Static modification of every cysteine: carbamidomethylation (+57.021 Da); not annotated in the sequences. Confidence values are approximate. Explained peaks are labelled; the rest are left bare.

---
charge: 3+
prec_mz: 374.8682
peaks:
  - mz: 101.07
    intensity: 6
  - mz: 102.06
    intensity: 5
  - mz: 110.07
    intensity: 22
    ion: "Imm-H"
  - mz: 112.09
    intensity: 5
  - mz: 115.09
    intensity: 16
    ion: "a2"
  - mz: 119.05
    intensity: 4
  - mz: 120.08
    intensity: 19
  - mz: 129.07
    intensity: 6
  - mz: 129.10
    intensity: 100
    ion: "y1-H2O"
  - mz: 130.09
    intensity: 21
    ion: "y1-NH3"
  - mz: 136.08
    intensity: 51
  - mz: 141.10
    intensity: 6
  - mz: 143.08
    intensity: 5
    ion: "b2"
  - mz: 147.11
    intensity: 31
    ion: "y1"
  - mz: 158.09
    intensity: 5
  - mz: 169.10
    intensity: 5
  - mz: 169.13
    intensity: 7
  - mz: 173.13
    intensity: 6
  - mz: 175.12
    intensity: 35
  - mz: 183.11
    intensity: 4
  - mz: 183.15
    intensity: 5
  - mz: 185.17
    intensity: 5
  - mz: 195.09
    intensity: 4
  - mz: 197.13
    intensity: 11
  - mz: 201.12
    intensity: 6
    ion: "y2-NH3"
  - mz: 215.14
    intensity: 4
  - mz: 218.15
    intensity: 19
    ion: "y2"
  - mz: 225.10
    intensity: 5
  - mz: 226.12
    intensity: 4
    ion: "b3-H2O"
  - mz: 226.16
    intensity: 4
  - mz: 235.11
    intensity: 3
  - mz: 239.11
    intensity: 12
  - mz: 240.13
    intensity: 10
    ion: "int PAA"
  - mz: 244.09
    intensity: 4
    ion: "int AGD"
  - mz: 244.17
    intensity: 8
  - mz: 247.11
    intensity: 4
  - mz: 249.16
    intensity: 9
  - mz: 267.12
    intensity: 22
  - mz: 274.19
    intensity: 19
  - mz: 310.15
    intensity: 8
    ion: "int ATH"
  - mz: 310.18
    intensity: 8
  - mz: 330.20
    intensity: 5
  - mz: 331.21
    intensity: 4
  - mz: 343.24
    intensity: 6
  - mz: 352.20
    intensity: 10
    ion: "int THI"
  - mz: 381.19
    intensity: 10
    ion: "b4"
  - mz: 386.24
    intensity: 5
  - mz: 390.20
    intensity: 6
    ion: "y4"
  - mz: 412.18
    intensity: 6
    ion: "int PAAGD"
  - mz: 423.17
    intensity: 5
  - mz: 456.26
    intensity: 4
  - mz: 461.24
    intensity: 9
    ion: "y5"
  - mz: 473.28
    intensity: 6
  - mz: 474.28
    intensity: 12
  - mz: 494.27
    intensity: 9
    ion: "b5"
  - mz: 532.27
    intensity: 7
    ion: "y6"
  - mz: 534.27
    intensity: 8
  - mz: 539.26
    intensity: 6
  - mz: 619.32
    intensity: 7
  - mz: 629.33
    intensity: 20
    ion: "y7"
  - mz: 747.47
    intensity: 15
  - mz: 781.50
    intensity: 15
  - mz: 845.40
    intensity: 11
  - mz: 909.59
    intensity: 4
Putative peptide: AATHIPAAGDAK
Assignment confidence: secure
Molecular formula: C48H79N15O16; Monoisotopic mass: 1121.5829 Da; Explained intensity: 45%; Bond coverage: 8 of 11; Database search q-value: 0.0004; From protein: Band 4.1-like protein 5 (Epb41l5, Q8BGS1); Location: 29-40; Measured neutral mass: 1121.583 Da

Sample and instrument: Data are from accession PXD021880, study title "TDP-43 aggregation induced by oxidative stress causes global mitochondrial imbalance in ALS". Organism(s): Mus musculus. Protein cleavage by trypsin. The instrument used was Q Exactive HF. Fragment m/z values are singly charged equivalents where a charge could be assigned, and as recorded otherwise.